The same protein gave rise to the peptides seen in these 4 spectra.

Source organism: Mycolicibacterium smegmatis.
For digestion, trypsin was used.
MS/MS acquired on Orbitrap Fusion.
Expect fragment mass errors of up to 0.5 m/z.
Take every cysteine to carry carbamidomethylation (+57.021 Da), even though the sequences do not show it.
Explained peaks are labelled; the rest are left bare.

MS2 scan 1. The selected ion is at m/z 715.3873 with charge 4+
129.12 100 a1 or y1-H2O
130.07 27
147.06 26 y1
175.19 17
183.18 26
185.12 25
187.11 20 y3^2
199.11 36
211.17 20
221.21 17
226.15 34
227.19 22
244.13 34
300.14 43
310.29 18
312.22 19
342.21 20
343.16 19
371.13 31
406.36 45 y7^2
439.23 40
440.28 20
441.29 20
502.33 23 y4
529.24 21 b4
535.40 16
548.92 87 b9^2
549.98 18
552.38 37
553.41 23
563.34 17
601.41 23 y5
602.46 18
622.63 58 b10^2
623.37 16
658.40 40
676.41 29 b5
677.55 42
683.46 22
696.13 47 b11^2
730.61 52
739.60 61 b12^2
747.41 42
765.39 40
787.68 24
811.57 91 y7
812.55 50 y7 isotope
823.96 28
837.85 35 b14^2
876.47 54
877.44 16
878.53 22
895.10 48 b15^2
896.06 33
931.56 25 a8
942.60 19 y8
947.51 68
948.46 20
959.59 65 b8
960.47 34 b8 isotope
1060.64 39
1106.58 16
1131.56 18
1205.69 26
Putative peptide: RQEDFIGIHFFSPVDKMPLVEIIK [0.99]

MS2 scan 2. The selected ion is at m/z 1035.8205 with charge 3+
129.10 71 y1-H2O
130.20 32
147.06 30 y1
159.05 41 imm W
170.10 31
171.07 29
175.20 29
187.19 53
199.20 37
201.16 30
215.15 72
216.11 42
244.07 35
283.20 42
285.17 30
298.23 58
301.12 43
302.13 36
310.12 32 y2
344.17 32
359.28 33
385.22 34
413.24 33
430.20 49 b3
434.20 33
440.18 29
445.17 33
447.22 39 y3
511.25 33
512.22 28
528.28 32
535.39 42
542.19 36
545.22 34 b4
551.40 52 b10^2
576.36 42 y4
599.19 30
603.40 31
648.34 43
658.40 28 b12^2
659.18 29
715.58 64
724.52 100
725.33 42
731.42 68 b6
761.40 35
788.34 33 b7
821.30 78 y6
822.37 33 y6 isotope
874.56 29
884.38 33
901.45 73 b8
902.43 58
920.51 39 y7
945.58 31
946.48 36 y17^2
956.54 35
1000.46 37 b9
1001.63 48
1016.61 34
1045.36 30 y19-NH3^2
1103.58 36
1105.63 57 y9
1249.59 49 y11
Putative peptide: WDKDADGIVTLTLDDPTGSANVMNEHYK [0.99]

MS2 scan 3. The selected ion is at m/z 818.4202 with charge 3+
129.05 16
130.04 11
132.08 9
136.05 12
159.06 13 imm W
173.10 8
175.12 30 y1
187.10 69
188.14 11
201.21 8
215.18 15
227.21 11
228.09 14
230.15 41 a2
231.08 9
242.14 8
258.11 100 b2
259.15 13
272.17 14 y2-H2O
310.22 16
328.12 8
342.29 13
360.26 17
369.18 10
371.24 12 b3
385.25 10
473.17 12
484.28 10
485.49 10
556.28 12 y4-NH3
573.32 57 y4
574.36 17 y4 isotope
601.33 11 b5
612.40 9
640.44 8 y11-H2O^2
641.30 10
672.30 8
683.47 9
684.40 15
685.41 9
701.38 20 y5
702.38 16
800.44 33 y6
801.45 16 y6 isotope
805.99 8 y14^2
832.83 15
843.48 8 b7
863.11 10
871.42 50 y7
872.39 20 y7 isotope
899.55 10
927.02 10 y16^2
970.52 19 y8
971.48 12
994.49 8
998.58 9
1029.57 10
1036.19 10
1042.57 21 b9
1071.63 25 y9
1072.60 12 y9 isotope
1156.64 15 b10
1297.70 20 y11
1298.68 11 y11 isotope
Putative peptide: AWITEELKANPETVAVQPWDR [0.99]

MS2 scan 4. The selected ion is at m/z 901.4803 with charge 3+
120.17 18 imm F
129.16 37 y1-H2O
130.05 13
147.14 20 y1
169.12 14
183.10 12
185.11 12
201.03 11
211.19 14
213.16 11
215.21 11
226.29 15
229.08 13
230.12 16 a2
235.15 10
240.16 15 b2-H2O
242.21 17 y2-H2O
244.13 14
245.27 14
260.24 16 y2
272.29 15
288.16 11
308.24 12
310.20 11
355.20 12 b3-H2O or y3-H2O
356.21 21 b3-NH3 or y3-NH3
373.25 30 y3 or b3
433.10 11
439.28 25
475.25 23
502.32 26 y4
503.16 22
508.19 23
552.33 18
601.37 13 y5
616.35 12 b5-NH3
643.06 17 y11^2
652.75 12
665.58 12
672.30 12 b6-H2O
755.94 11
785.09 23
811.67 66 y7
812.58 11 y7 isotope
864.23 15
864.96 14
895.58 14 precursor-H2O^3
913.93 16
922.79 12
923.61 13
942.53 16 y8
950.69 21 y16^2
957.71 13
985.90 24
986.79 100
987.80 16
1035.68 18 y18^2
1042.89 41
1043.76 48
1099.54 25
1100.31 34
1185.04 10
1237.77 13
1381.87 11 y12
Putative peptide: QEDFIGIHFFSPVDKMPLVEIIK [0.99]

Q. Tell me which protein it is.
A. 3-hydroxyacyl-CoA dehydrogenase (MSMEG_5720, A0R465).

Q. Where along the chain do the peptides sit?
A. WDKDADGIVTLTLDDPTGSANVMNEHYK (8-35), AWITEELKANPETVAVQPWDR (203-223), RQEDFIGIHFFSPVDKMPLVEIIK (454-477), QEDFIGIHFFSPVDKMPLVEIIK (455-477).

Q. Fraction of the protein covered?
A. They cover 10% of the protein, 73 of its 720 residues.